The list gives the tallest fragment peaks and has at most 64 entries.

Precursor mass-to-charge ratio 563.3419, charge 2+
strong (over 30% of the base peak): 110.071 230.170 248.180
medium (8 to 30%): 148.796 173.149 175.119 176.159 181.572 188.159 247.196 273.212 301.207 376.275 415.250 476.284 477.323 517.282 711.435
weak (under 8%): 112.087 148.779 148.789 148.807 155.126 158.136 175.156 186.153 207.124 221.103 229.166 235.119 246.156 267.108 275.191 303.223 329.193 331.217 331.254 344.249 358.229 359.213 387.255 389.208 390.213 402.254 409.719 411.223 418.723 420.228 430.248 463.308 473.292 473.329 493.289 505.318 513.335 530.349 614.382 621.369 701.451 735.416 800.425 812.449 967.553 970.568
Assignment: [TMT6plex]-AGGPHTK[TMT6plex] (high)
Modifications: a TMT 6/10/11-plex tag on the N-terminus and a TMT 6/10/11-plex tag on K7; Elemental formula: C44[13C]8H86N12[15N]2O13; Calculated monoisotopic mass: 1124.6708 Da; Precursor error: -1.4 ppm; Share of listed intensity explained: 42%; Bond coverage: 6 of 6; Order taken from the database: none
Fragment matches: 110.07 Imm-H, 230.17 whole tag, 273.21 a1, 301.21 b1, 358.23 b2, 376.28 y1, 387.26 a3, 415.25 b3, 477.32 y2, 614.38 y3, 711.44 y4

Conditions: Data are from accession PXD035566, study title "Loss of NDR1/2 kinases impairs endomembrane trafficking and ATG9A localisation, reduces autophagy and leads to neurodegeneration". The biological material was derived from Mus musculus. The sample: strain: C57BL/6J background; material: hippocampus; time: postnatal day 20; extract: total proteome (phospho-enrichment flow-through), high-pH reversed-phase fraction; tmt mix: 5 control and 5 Ndr1/2 double knockout hippocampi; fraction: high-pH fraction 4. The digestion used trypsin. Instrument: Orbitrap Eclipse (fragmentation by HCD).